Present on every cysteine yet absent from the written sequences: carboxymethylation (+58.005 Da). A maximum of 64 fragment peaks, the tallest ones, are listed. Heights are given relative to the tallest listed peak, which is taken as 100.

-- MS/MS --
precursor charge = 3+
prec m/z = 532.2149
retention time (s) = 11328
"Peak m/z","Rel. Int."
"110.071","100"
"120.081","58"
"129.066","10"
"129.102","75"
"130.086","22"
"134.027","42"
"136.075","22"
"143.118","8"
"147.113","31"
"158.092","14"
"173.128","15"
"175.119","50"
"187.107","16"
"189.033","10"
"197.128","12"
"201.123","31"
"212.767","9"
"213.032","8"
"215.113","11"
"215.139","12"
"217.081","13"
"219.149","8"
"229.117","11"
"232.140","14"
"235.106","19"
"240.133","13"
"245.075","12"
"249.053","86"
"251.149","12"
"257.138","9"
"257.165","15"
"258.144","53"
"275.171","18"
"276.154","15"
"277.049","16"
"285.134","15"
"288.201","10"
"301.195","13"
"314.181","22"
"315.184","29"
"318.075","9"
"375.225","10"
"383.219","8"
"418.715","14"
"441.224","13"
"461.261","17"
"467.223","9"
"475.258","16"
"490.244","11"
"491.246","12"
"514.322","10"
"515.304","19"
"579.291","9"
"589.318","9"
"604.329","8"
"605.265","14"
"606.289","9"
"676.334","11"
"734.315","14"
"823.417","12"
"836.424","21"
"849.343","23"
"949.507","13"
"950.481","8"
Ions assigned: 147.113 y(1), 275.171 y(2), 491.246 y(4), 604.329 y(5), 579.291 y(10)++, 277.049 b(2), 129.102 y(1)-H2O, 130.086 y(1)-NH3, 258.144 y(2)-NH3, 249.053 a(2), 467.223 SLEH internal, 110.071 immonium H
Peptide call: DCCSSLEHLTDQK
Confidence in the match: 99%
Modified residues: only the fixed ones
Mass error: -3.6 ppm
Matched intensity: 35%
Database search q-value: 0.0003
Protein match: Raftlin, lipid raft linker 1 (RFTN1, A0A8I3WKS5)
Species: Callithrix jacchus
Termini: one end was not made by the enzyme
Residues the ladder does not order: D1-C2, S4-H8, T10-D11

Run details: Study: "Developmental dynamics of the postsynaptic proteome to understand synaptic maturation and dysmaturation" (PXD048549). The study covers Callithrix jacchus and Mus musculus. Sample details: health: normal; time: adult; extract: postsynaptic density fraction. Proteins were proteolysed with trypsin. Instrument: Q Exactive HF-X, HCD.